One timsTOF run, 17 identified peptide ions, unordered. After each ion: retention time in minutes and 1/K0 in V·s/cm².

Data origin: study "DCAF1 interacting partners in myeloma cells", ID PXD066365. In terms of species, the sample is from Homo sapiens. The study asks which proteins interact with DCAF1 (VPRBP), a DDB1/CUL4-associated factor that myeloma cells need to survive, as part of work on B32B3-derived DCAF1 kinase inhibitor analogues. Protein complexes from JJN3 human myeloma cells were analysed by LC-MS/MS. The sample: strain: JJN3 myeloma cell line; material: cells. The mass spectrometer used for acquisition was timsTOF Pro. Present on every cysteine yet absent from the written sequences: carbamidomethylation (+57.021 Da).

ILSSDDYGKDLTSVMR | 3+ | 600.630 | 79.1 min | 0.866
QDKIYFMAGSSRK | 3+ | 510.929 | 41.7 min | 0.794
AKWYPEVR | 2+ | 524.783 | 46.1 min | 0.839
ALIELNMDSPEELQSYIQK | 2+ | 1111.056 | 102.1 min | 1.227
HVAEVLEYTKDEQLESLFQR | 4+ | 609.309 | 91.2 min | 0.865
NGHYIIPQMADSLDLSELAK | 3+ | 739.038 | 98.2 min | 0.929
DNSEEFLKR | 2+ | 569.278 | 41.2 min | 0.858
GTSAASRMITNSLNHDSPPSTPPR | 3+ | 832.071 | 93.4 min | 0.946
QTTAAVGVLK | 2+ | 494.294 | 43.4 min | 0.809
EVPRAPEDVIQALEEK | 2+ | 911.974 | 89.4 min | 1.154
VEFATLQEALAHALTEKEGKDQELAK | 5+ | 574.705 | 94.1 min | 0.850
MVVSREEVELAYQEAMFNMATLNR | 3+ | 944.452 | 106.6 min | 1.131
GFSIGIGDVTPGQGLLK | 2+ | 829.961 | 98.3 min | 1.061
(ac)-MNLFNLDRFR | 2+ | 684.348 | 104.2 min | 0.987
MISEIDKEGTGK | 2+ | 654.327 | 38.1 min | 0.919
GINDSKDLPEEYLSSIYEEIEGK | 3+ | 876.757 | 110.0 min | 0.950
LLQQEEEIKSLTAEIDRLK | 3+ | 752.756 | 94.8 min | 0.990